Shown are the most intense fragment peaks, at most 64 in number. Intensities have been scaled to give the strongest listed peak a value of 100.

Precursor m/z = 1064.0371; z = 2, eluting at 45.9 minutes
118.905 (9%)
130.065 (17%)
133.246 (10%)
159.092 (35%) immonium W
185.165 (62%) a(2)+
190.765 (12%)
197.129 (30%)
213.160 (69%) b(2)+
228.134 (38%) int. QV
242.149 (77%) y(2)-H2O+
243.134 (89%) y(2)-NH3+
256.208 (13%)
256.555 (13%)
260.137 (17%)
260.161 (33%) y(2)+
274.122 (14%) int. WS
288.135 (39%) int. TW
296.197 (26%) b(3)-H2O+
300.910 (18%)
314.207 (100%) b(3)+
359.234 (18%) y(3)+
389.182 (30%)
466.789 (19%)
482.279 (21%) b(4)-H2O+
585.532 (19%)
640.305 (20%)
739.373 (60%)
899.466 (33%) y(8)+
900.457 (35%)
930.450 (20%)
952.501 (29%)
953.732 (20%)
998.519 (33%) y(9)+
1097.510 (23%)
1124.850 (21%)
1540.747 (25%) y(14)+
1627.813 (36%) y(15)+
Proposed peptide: VLTWSGQEEVVSHTSQVQL
Conf.: strong
Modified residues: none
Monoisotopic mass: 2126.0644 Da
Precursor mass error: -2.2 ppm
Share of listed intensity explained: 63%
Cleavages seen: 8 of 18
Protein: Ubiquitin-conjugating enzyme E2 variant 3 (UEVLD, Q8IX04)

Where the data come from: Origin (species): Homo sapiens. Fragmentation was carried out by HCD.